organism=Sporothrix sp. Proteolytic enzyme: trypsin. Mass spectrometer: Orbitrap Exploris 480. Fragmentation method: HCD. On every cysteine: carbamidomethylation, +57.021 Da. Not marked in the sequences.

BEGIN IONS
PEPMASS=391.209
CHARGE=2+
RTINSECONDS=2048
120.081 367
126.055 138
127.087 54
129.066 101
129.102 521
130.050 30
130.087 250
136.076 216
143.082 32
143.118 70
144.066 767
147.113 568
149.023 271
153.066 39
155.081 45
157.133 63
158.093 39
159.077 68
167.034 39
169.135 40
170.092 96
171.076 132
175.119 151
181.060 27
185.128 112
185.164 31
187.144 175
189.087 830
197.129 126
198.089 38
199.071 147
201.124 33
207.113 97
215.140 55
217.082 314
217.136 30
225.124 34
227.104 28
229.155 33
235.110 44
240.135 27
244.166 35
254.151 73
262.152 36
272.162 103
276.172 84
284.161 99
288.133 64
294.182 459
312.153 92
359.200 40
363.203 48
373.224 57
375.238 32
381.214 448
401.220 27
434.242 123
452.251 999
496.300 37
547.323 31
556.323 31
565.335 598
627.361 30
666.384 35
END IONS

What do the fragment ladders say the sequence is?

Precursor (2+) at m/z 391.209: neutral mass 780.403 Da.

From a start of water plus a proton (19.018), the y ions read from the C-terminal end:
y1 147.113: +128.095 = K
y2 294.182: +147.069 = F
y3 381.214: +87.032 = S
y4 452.251: +71.037 = A
y5 565.335: +113.084 = L/I
y6 666.384: +101.049 = T
From: last y ion; to: whole peptide (MH+); difference: 115.03 = D

The peptide comes out as DTIASFK, calculated mass 780.402 Da. Telling L from I takes more than these masses.

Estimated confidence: 99%
Matched peaks:
imm F	120.081
y1-H2O	129.102
y1-NH3	130.087
y1	147.113
internal IA-CO	157.133
internal AS	159.077
internal IA	185.128
internal TI-CO	187.144
a2	189.087
internal TI-H2O	197.129
b2-H2O	199.071
internal SF-CO	207.113
internal TI	215.140
b2	217.082
internal SF	235.110
internal IAS-H2O	254.151
internal IAS	272.162
y2-H2O	276.172
y2	294.182
b3-H2O	312.153
y3-H2O	363.203
y3	381.214
y4-H2O	434.242
y4	452.251
y5-H2O	547.323
y5	565.335
y6	666.384